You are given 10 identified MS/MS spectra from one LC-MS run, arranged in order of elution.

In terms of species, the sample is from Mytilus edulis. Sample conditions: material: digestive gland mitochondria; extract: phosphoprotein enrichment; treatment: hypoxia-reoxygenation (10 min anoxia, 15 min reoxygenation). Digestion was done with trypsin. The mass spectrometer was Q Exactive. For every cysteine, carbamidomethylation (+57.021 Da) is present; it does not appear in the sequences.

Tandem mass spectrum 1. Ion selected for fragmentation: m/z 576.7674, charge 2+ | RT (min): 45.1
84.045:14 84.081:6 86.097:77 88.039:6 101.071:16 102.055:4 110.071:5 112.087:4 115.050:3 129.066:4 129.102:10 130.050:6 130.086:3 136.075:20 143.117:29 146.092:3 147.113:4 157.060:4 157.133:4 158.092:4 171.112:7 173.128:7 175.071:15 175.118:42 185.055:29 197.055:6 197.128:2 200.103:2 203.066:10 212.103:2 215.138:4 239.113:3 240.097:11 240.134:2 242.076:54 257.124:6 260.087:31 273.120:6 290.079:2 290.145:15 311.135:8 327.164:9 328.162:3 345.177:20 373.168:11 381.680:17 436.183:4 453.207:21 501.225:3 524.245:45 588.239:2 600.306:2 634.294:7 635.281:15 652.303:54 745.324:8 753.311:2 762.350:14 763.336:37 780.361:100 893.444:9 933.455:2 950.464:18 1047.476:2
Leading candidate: DSGIQQAYDR
Est. probability: 99%
Competing matches: none
What each peak is:
| m/z | ion |
|---|---|
| 780.361 | y6+ |
| 86.097 | Imm-L/I |
| 242.076 | b3-H2O+ |
| 652.303 | y5+ |
| 524.245 | y4+ |
| 175.118 | y1+ |
| 763.336 | y6-NH3+ |
| 260.087 | b3+ |
| 143.117 | internal GI-CO |
| 185.055 | b2-H2O+ |
| 453.207 | y3+ |
| 345.177 | a4+ |
| 136.075 | Imm-Y |
| 950.464 | y8+ |
| 381.680 | y6-H2O++ |
| 101.071 | Imm-Q |
| 175.071 | a2+ |
| 290.145 | y2+ |
| 635.281 | y5-NH3+ |
| 762.350 | y6-H2O+ |
| 84.045 | Imm-Q-NH3 |
| 373.168 | b4+ |
| 203.066 | b2+ |
| 893.444 | y7+ |
| 634.294 | y5-H2O+ |
| 171.112 | internal GI |
| 273.120 | y2-NH3+ |
| 88.039 | a1+ |
| 257.124 | internal QQ |
| 158.092 | y1-NH3+ |
| 436.183 | y3-NH3+ |
| 112.087 | Imm-R-NH3 |
| 328.162 | internal QQA |
| 501.225 | b5+ |
| 200.103 | internal QA |

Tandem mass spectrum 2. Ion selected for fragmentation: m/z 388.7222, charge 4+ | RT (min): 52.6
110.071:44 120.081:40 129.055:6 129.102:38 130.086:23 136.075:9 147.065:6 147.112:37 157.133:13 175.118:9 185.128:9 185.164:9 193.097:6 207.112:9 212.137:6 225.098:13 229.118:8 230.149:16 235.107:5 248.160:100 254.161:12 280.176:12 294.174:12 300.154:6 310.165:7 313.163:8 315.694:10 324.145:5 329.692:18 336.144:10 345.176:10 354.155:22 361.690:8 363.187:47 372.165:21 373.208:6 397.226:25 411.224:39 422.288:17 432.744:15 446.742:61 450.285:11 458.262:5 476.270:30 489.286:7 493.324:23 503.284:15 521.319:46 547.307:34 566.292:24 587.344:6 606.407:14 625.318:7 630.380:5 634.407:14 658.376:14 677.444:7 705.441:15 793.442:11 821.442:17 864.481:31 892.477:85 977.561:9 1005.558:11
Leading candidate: FSHPRPVAIALDTK
Est. probability: 99%
Competing matches: none
What each peak is:
| m/z | ion |
|---|---|
| 248.160 | y2+ |
| 892.477 | b8+ |
| 446.742 | b8++ |
| 363.187 | y3+ |
| 521.319 | internal PRPVA |
| 110.071 | Imm-H |
| 120.081 | Imm-F |
| 411.224 | b7++ |
| 129.102 | y1-H2O+ |
| 147.112 | y1+ |
| 547.307 | y5+ |
| 864.481 | a8+ |
| 476.270 | y4+ |
| 130.086 | y1-NH3+ |
| 354.155 | b3-H2O+ |
| 372.165 | b3+ |
| 821.442 | b7+ |
| 230.149 | y2-H2O+ |
| 503.284 | b9++ |
| 225.098 | internal SH |
| 157.133 | internal AI-CO |
| 254.161 | internal PR |
| 450.285 | internal PRPV |
| 1005.558 | b9+ |
| 793.442 | a7+ |
| 345.176 | y3-H2O+ |
| 185.128 | internal AI |
| 977.561 | a9+ |
| 207.112 | a2+ |
| 361.690 | b6++ |
| 229.118 | internal LD |
| 313.163 | b5++ |
| 625.318 | b5+ |
| 300.154 | internal ALD |
| 458.262 | y4-H2O+ |
| 235.107 | b2+ |

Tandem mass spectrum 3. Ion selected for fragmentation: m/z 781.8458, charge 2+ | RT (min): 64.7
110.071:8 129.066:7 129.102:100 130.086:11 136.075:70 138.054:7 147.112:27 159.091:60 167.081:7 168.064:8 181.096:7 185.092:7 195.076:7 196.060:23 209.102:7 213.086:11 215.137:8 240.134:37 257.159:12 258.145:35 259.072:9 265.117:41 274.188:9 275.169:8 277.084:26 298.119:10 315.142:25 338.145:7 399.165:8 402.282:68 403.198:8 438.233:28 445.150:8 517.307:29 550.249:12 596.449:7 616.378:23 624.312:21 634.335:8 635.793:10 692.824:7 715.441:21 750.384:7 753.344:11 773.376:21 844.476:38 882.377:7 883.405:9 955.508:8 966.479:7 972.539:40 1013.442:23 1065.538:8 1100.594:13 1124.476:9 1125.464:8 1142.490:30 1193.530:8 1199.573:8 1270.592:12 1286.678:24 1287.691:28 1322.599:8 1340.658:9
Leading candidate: YEKEMEEWYQK
Est. probability: 99%
Competing matches: none
What each peak is:
| m/z | ion |
|---|---|
| 129.102 | y1-H2O+ |
| 136.075 | Imm-Y |
| 159.091 | Imm-W |
| 265.117 | a2+ |
| 258.145 | y2-NH3+ |
| 1142.490 | y8+ |
| 438.233 | y3+ |
| 147.112 | y1+ |
| 1013.442 | y7+ |
| 624.312 | y4+ |
| 1270.592 | y9+ |
| 257.159 | y2-H2O+ |
| 550.249 | b4+ |
| 130.086 | y1-NH3+ |
| 753.344 | y5+ |
| 635.793 | y9++ |
| 1124.476 | y8-H2O+ |
| 1125.464 | b8+ |
| 403.198 | b3-H2O+ |
| 275.169 | y2+ |

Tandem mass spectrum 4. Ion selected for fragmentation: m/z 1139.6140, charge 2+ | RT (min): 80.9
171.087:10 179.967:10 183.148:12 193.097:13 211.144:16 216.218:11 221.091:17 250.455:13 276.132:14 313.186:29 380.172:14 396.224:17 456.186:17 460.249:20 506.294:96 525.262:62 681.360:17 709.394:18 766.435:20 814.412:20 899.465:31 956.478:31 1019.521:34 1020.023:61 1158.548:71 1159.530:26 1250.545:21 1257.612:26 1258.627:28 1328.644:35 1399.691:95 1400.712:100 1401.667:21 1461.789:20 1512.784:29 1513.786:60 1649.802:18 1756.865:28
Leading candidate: IKPLANEIAAVSDAAGNHPYVK
Est. probability: 90%
Competing matches: none
What each peak is:
| m/z | ion |
|---|---|
| 506.294 | y4+ |
| 1399.691 | y14+ |
| 1158.548 | y11+ |
| 525.262 | internal PLANE |
| 1328.644 | y13+ |
| 956.478 | y9+ |
| 1512.784 | y15+ |
| 1257.612 | y12+ |
| 814.412 | y7+ |
| 766.435 | b7+ |
| 396.224 | internal PLAN |

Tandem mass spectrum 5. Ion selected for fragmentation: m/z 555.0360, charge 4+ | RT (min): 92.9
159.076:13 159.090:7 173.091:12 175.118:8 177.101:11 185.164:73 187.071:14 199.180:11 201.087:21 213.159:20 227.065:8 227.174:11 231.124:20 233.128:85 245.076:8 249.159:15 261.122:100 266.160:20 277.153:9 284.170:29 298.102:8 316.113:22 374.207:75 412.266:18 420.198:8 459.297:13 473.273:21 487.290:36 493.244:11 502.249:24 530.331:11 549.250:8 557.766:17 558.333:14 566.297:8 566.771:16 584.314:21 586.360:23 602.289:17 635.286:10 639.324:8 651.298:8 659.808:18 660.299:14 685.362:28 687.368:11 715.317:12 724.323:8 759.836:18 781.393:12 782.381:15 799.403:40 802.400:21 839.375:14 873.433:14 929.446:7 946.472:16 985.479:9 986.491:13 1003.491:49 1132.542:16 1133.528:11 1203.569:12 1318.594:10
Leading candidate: VIPYLLAEDAEGFNTGDKHK
Est. probability: 99%
Competing matches: none
What each peak is:
| m/z | ion |
|---|---|
| 261.122 | internal PY |
| 233.128 | internal PY-CO |
| 374.207 | internal IPY |
| 185.164 | a2+ |
| 1003.491 | y9+ |
| 799.403 | y7+ |
| 487.290 | internal IPYL |
| 284.170 | y2+ |
| 685.362 | y6+ |
| 502.249 | y9++ |
| 586.360 | b5+ |
| 316.113 | internal AED |
| 201.087 | internal AE |
| 473.273 | b4+ |
| 584.314 | y5+ |
| 213.159 | b2+ |
| 266.160 | y2-H2O+ |
| 412.266 | y3+ |
| 759.836 | y14++ |
| 659.808 | y12++ |
| 557.766 | y10-H2O++ |
| 602.289 | y11++ |
| 566.771 | y10++ |
| 1132.542 | y10+ |
| 946.472 | y8+ |
| 782.381 | y7-NH3+ |
| 249.159 | internal YL-CO |
| 187.071 | internal DA |
| 159.076 | internal TG |
| 715.317 | y13-H2O++ |
| 1203.569 | y11+ |
| 781.393 | y7-H2O+ |
| 173.091 | internal AE-CO |
| 687.368 | internal PYLLAE |
| 199.180 | internal LL-CO |
| 227.174 | internal LL |
| 493.244 | y9-H2O++ |
| 1318.594 | y12+ |
| 985.479 | y9-H2O+ |
| 277.153 | internal YL |
| 724.323 | y13++ |
| 245.076 | internal ED |
| 566.297 | y5-H2O+ |
| 298.102 | internal AED-H2O |
| 227.065 | internal ED-H2O |
| 929.446 | y8-NH3+ |

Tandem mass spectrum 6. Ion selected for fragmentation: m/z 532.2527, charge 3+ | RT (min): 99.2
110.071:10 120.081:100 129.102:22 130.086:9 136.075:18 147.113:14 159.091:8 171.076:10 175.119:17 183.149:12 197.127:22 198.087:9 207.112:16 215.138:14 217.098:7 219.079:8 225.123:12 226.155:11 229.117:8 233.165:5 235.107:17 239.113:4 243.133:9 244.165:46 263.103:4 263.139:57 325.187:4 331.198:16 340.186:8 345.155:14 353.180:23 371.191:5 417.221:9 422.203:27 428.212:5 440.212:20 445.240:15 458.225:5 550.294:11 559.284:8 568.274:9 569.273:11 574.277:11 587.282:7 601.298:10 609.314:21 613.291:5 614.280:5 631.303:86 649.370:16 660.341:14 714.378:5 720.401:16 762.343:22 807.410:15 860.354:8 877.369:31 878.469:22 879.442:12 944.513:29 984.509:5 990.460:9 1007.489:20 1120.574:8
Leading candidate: ELQSFIDMGENSPK
Est. probability: 99%
Competing matches: none
What each peak is:
| m/z | ion |
|---|---|
| 120.081 | Imm-F |
| 631.303 | y6+ |
| 244.165 | y2+ |
| 877.369 | y8+ |
| 353.180 | b3-H2O+ |
| 762.343 | y7+ |
| 129.102 | y1-H2O+ |
| 440.212 | b4-H2O+ |
| 235.107 | internal SF |
| 331.198 | y3+ |
| 207.112 | internal SF-CO |
| 445.240 | y4+ |
| 215.138 | a2+ |
| 147.113 | y1+ |
| 225.123 | b2-H2O+ |
| 574.277 | y5+ |
| 226.155 | y2-H2O+ |
| 130.086 | y1-NH3+ |
| 243.133 | b2+ |
| 990.460 | y9+ |
| 860.354 | y8-NH3+ |
| 229.117 | internal ID |
| 587.282 | b5-H2O+ |
| 217.098 | internal SF-H2O |
| 371.191 | b3+ |
| 614.280 | y6-NH3+ |
| 613.291 | y6-H2O+ |
| 428.212 | y4-NH3+ |
| 458.225 | b4+ |

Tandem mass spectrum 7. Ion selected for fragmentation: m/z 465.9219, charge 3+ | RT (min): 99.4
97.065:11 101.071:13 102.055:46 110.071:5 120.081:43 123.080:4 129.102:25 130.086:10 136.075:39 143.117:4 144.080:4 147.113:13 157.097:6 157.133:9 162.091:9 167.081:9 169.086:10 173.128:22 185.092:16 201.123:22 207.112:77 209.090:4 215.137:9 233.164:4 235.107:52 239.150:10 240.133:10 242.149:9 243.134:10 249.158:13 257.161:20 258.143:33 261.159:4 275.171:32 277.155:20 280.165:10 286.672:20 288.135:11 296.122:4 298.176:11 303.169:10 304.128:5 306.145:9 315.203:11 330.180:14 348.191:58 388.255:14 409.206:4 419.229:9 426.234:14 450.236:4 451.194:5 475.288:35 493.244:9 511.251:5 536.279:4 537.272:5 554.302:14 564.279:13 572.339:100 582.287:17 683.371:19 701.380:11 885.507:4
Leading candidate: SFLYAIEPSLQK
Est. probability: 99%
Competing matches: none
What each peak is:
| m/z | ion |
|---|---|
| 572.339 | y5+ |
| 207.112 | a2+ |
| 348.191 | b3+ |
| 235.107 | b2+ |
| 102.055 | Imm-E |
| 120.081 | Imm-F |
| 136.075 | Imm-Y |
| 475.288 | y4+ |
| 258.143 | y2-NH3+ |
| 275.171 | y2+ |
| 129.102 | y1-H2O+ |
| 201.123 | internal SL |
| 173.128 | internal SL-CO |
| 277.155 | internal LY |
| 286.672 | y5++ |
| 257.161 | y2-H2O+ |
| 683.371 | y6-H2O+ |
| 582.287 | b5+ |
| 185.092 | internal PS |
| 426.234 | internal PSLQ |
| 388.255 | y3+ |
| 330.180 | b3-H2O+ |
| 564.279 | b5-H2O+ |
| 147.113 | y1+ |
| 249.158 | internal LY-CO |
| 101.071 | Imm-Q |
| 298.176 | internal PSL |
| 701.380 | y6+ |
| 130.086 | y1-NH3+ |
| 280.165 | internal PSL-H2O |
| 243.134 | internal IE |
| 167.081 | internal PS-H2O |
| 493.244 | b4-H2O+ |
| 242.149 | internal LQ |
| 215.137 | internal IE-CO |
| 157.097 | internal PS-CO |
| 511.251 | b4+ |
| 233.164 | internal FL-CO |
| 261.159 | internal FL |
| 885.507 | y8+ |

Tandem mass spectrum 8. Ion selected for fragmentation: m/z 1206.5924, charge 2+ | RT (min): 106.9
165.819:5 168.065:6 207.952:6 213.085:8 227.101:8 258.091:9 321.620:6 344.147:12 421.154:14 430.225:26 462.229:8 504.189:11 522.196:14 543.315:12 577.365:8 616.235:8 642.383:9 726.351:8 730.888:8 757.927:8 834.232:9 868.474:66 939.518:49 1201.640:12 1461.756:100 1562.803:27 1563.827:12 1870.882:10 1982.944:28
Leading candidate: SLQTPCYTPYYVAPEVLGPEK
Est. probability: 90%
Competing matches: none
What each peak is:
| m/z | ion |
|---|---|
| 1461.756 | y13+ |
| 868.474 | y8+ |
| 939.518 | y9+ |
| 1982.944 | b17+ |
| 1562.803 | y14+ |
| 430.225 | b4+ |
| 522.196 | internal TPCY |
| 421.154 | internal PCY |
| 1201.640 | y11+ |
| 543.315 | y5+ |
| 642.383 | y6+ |
| 258.091 | internal PC |
| 227.101 | internal PE |

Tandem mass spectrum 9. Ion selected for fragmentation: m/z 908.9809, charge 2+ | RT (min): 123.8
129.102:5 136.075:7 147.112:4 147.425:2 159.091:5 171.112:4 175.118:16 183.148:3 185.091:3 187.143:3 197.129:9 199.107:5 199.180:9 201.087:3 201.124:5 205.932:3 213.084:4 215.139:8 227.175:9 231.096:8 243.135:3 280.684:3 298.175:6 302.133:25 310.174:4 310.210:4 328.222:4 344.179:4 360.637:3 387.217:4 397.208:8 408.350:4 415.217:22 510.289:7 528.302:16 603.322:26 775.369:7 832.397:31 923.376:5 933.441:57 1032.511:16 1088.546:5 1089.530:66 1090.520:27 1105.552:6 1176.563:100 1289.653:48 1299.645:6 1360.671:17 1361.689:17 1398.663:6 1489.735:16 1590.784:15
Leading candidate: ILTEALSGVTGGDELWR
Est. probability: 90%
Competing matches: none
What each peak is:
| m/z | ion |
|---|---|
| 1176.563 | y11+ |
| 1089.530 | y10+ |
| 933.441 | y8+ |
| 1289.653 | y12+ |
| 832.397 | y7+ |
| 603.322 | y4+ |
| 302.133 | internal TEA |
| 415.217 | internal LTEA |
| 1360.671 | y13+ |
| 1489.735 | y14+ |
| 175.118 | y1+ |
| 1032.511 | y9+ |
| 528.302 | b5+ |
| 1590.784 | y15+ |
| 227.175 | b2+ |
| 199.180 | a2+ |
| 197.129 | internal LT-H2O |
| 231.096 | internal TE |
| 215.139 | internal LT |
| 510.289 | b5-H2O+ |
| 775.369 | y6+ |
| 159.091 | Imm-W |
| 201.124 | internal LS |
| 344.179 | internal LTE |
| 310.210 | b3-H2O+ |
| 328.222 | b3+ |
| 213.084 | internal TE-H2O |
| 243.135 | internal EL |
| 201.087 | internal EA |
| 187.143 | internal LT-CO |

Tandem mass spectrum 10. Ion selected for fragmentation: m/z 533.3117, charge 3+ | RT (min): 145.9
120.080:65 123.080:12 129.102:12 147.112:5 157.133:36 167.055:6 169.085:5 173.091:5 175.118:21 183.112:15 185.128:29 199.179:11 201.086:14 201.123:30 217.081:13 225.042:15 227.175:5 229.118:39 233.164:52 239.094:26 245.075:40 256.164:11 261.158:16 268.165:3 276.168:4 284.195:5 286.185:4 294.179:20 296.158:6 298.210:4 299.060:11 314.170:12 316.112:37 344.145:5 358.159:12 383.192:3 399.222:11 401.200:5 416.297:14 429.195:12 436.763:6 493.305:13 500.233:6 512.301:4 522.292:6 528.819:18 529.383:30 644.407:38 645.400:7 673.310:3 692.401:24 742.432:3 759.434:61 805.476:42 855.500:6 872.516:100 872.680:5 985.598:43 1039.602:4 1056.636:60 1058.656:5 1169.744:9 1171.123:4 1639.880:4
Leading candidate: LDEAIAILDDILKR
Est. probability: 99%
Competing matches: none
What each peak is:
| m/z | ion |
|---|---|
| 872.516 | y7+ |
| 759.434 | y6+ |
| 1056.636 | y9+ |
| 985.598 | y8+ |
| 245.075 | internal DE |
| 229.118 | b2+ |
| 644.407 | y5+ |
| 316.112 | internal DEA |
| 157.133 | internal AI-CO |
| 201.123 | a2+ |
| 529.383 | y4+ |
| 185.128 | internal AI |
| 175.118 | y1+ |
| 528.819 | y9++ |
| 201.086 | internal EA |
| 416.297 | y3+ |
| 217.081 | internal DE-CO |
| 493.305 | y8++ |
| 429.195 | b4+ |
| 358.159 | b3+ |
| 314.170 | internal EAI |
| 256.164 | internal AIA |
| 199.179 | internal IL-CO |
| 855.500 | y7-NH3+ |
| 296.158 | internal EAI-H2O |
| 436.763 | y7++ |
| 344.145 | internal LDD |
| 227.175 | internal IL |
| 401.200 | a4+ |
| 173.091 | internal EA-CO |
| 1039.602 | y9-NH3+ |
| 286.185 | y2-NH3+ |
| 298.210 | internal IAI |